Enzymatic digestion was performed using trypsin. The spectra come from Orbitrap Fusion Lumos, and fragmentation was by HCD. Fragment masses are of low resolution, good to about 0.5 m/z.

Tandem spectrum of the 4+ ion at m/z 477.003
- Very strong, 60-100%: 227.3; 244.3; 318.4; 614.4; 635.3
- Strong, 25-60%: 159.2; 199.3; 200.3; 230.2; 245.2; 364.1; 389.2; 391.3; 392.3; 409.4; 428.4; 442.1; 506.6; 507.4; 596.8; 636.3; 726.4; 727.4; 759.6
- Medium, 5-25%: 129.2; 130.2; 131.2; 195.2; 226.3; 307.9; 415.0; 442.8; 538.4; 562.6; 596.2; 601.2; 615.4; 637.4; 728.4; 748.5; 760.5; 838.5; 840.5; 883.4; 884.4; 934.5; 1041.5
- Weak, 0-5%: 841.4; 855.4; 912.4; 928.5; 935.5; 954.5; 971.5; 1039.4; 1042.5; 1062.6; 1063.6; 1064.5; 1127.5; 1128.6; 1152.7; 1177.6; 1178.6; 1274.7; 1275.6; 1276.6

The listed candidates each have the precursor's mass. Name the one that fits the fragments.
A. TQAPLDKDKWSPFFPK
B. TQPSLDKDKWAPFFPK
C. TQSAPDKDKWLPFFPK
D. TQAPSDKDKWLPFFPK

Answer C: TQSAPDKDKWLPFFPK. Matched b and y ions by option: 7 for A, 9 for B, 15 for C and 13 for D.

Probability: 99%
Fragment assignments: y1-H2O at 129.2, Imm-W at 159.2, y2-H2O at 226.3, b2 at 230.2, y2 at 244.3, y5²⁺ at 318.4, y3 at 391.3, y4 at 538.4, y5 at 635.3, y5 iso1 at 636.3, y6 at 748.5, y12²⁺ at 759.6, y14²⁺ at 838.5, y7 at 934.5, y7 iso1 at 935.5, b9-NH3 at 954.5, b9 at 971.5, y8 at 1062.6, y8 iso1 at 1063.6, y9 at 1177.6, y9 iso1 at 1178.6